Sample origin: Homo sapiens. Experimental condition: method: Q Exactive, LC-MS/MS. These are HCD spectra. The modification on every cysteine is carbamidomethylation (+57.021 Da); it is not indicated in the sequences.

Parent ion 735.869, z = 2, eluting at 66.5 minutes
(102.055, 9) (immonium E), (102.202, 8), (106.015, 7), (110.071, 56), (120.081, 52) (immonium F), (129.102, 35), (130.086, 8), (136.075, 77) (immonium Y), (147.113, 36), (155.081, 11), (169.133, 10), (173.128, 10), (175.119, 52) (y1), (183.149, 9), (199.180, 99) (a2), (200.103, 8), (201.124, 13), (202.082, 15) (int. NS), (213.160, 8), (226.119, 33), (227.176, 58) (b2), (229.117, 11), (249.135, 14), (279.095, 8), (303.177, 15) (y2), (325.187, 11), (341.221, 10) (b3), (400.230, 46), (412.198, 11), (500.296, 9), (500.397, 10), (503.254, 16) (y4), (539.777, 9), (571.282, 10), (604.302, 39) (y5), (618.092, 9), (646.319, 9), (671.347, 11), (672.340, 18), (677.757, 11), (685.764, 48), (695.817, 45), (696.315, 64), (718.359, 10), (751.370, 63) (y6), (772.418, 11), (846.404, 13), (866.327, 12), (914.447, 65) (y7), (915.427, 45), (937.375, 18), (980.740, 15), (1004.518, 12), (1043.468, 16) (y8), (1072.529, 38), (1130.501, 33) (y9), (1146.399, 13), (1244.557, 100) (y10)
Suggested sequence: IINSEYFTAEQR, confident
Chemical formula: C65H99N17O22 | Calculated monoisotopic mass: 1469.7151 Da | Backbone bonds with an ion: 9 of 11 | Neutral mass: 1469.723 Da | Residues whose order the peaks leave open: A9-E10